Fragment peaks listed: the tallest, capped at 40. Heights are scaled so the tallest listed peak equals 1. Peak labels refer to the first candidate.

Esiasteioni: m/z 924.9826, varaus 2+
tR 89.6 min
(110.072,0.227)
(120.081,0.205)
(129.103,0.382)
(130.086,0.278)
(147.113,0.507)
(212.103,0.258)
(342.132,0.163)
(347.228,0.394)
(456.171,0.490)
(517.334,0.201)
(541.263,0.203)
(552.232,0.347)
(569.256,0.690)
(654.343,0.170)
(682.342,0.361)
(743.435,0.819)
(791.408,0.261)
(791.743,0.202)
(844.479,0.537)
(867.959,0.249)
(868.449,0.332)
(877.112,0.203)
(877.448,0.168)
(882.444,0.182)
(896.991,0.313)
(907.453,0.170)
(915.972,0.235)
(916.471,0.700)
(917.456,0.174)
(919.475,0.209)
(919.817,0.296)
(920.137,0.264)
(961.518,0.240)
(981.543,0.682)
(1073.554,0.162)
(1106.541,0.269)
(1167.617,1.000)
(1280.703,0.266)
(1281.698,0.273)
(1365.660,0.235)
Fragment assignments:
immonium H: 110.07
y1-H2O: 129.10
y1-NH3: 130.09
y1: 147.11
b2: 212.10
internal-PED: 342.13
y3: 347.23
b4: 456.17
y5: 517.33
a5: 541.26
b5-NH3: 552.23
b5: 569.26
a6: 654.34
b6: 682.34
y7: 743.44
y8: 844.48
y15^2: 867.96
p-H2O^2: 915.97
p-NH3^2: 916.47
y9: 981.54
y10: 1167.62
y11: 1280.70
y11 isotope: 1281.70
Putative peptide: NPEDLIWHTPEGISIK (99%)
PTMs: none
Elemental formula: C84H129N21O26
Error: +4.8 ppm
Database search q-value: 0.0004
Organism: Mus musculus

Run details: The sample material stems from Mus musculus. The sample: strain: C57BL/10J; extract: SDS lysate, MED FASP LysC and trypsin digest. Cleaved with trypsin. Instrument = Q Exactive HF; fragmentation = HCD.